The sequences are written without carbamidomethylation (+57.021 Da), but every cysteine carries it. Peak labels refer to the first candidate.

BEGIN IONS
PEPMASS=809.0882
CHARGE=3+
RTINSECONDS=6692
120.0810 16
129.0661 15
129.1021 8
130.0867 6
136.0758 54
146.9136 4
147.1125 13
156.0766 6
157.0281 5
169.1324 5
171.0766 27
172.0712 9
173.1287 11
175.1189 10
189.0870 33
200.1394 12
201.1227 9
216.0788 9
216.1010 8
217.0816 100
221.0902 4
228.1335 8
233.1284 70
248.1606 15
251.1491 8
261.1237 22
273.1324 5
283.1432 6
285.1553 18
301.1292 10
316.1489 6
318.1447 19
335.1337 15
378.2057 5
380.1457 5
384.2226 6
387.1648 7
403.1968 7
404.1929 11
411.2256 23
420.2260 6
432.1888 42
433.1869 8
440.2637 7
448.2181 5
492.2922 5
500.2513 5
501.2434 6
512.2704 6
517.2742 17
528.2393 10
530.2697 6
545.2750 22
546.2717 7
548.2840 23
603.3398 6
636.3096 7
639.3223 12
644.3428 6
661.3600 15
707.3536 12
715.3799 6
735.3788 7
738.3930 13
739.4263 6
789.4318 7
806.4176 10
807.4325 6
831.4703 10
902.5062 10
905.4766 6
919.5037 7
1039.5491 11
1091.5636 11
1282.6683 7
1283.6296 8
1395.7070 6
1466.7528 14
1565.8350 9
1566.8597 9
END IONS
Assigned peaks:
147.1125,y(1)
248.1606,y(2)
411.2256,y(3)
548.2840,y(4)
661.3600,y(5)
831.4703,y(7)
902.5062,y(8)
1039.5491,y(9)
1282.6683,y(11)
1466.7528,y(13)
1565.8350,y(14)
217.0816,b(2)
316.1489,b(3)
129.1021,y(1)-H2O
130.0867,y(1)-NH3
530.2697,y(4)-H2O
644.3428,y(5)-NH3
189.0870,a(2)
285.1553,internal GNI
318.1447,internal PYG
335.1337,internal YGN
384.2226,internal GNIV
432.1888,internal PYGN
448.2181,internal YGNI
136.0758,immonium Y
Best candidate: TDVPYGNIVALNEHAAVLHYTK
Confidence: 0.99
Lower-ranked matches: none
Calculated mass: 2424.2438 Da | Precursor mass error: -0.4 ppm | Intensity explained: 46% | Bonds covered: 13 of 21 | Protein: Xaa-Pro dipeptidase (pepQ, B4EWE3) | Position in protein: 211-232 | Protein's organism: Proteus mirabilis | Precursor neutral mass: 2424.243 Da | Residues the ladder does not order: T1-D2, P4-I8, A10-L11, N12-E13, A16-V17

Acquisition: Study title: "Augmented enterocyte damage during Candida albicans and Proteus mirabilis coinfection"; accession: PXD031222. Species in the dataset: Candida albicans and Proteus mirabilis HI4320. Experimental condition: strain: HI4320; medium: KBM cell culture medium; treatment: none (unconditioned medium); time: 5 h. The peptides come from proteins digested with trypsin. MS/MS acquired on Q Exactive HF.